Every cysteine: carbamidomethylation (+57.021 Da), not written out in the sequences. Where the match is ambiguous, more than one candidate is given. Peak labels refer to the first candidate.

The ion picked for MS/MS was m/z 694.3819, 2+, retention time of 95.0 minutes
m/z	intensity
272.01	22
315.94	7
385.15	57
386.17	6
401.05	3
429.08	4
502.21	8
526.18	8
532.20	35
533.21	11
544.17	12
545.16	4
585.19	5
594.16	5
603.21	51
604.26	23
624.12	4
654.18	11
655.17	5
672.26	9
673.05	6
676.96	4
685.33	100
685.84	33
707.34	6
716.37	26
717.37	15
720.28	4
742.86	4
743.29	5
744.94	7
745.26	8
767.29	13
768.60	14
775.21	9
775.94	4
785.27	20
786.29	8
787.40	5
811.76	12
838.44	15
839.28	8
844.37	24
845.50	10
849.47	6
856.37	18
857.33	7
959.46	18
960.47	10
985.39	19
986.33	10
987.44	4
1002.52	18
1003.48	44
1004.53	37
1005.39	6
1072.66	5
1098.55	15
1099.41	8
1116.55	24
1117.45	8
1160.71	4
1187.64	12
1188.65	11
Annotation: 272.01: y2, 315.94: b3, 385.15: y3, 386.17: y3 13C, 429.08: b4, 526.18: b5-H2O, 532.20: y4, 533.21: y4 13C, 544.17: b5, 545.16: b5 13C, 594.16: y11²⁺, 603.21: y5, 604.26: y5 13C, 654.18: b7-H2O, 655.17: b7-H2O 13C, 672.26: b7, 685.33: prec-H2O²⁺, 716.37: y6, 717.37: y6 13C, 767.29: b8-H2O, 785.27: b8, 786.29: b8 13C, 838.44: b9-H2O, 839.28: b9-H2O 13C, 844.37: y8, 845.50: y8 13C, 856.37: b9, 857.33: b9 13C, 959.46: y9, 960.47: y9 13C, 985.39: b10-H2O, 986.33: b10-H2O 13C, 1003.48: b10, 1072.66: y10, 1098.55: b11-H2O, 1099.41: b11-H2O 13C, 1116.55: b11, 1117.45: b11 13C, 1187.64: y11, 1188.65: y11 13C
Interpretation: TVDLDGAIAFLPR
ID confidence: 0.99
Modified residues: none; Share of listed intensity explained: 77%; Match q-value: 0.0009; Observed mass: 1386.749 Da; Peptide ends: one end was not made by the enzyme

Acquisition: The sample originates from Rhizobium cf. leguminosarum. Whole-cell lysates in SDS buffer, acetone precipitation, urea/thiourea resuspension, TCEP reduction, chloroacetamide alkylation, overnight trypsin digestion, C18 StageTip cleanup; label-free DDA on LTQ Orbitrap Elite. Sample conditions: material: whole cell lysate; treatment: sulfoquinovose. Proteins were digested with trypsin. Spectra were recorded on LTQ Orbitrap Elite using CID fragmentation. Low-resolution MS/MS; allow 0.5 m/z on fragment masses.